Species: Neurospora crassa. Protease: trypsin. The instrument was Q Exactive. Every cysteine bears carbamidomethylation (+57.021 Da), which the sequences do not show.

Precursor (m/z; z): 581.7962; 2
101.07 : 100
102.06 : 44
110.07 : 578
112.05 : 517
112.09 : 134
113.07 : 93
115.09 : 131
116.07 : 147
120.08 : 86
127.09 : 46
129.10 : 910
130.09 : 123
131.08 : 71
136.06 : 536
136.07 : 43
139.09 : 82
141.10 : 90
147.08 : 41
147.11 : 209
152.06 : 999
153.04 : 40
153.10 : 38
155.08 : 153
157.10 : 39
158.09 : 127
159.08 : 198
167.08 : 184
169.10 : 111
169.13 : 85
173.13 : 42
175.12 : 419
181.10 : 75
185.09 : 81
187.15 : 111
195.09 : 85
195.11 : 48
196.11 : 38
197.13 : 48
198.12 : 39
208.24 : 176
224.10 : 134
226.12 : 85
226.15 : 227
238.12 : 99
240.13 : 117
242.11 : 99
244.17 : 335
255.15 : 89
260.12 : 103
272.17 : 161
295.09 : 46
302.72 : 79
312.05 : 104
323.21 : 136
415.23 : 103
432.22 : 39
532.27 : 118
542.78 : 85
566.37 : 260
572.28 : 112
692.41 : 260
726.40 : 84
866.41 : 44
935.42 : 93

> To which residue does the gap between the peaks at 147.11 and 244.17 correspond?
A difference of 97.06 is observed; it matches proline (P), residue mass 97.05.

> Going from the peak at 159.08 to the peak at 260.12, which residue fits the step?
The observed gap, 101.04, agrees with the residue mass of threonine (T), 101.05.

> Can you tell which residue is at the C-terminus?
Lysine (K).

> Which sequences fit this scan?
TGTIGS[Phospho]PPKPK
Chance of being right: 98%

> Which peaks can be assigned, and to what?
- y1-H2O, 129.10
- y2, 244.17
- y5, 566.37
- y7-H3PO4, 692.41
- y2-H2O, 226.15
- y1, 147.11
- b2, 159.08
- y1-NH3, 130.09
- b3, 260.12
- b3-H2O, 242.11
- a2, 131.08

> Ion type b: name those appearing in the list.
b2 and b3.